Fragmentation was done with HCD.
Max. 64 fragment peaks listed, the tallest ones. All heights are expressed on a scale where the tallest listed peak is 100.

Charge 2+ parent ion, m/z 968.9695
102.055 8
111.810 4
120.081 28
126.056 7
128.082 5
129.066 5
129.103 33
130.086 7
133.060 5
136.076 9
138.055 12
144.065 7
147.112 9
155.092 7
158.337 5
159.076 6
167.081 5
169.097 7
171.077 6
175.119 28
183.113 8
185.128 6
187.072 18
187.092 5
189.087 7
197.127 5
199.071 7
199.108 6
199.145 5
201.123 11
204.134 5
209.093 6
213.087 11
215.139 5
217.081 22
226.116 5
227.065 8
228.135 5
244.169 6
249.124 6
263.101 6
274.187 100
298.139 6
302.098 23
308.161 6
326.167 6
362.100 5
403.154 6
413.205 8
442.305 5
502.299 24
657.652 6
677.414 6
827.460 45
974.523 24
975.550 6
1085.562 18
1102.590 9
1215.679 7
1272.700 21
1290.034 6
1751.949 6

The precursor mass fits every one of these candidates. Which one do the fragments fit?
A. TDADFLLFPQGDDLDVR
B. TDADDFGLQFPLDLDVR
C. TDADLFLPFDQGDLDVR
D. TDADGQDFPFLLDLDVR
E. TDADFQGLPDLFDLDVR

Candidate B, TDADDFGLQFPLDLDVR.

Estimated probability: 99%
Peak annotations: 274.187 = y2; 827.460 = y7; 175.119 = y1; 120.081 = F immonium; 974.523 = y8; 502.299 = y4; 302.098 = internal-DAD; 217.081 = b2; 1272.700 = y11; 1085.562 = y9-NH3; 187.072 = internal-DA; 1102.590 = y9; 189.087 = a2; 199.071 = b2-H2O; 1215.679 = y10; 159.076 = internal-DA-CO; 263.101 = internal-DF; 403.154 = b4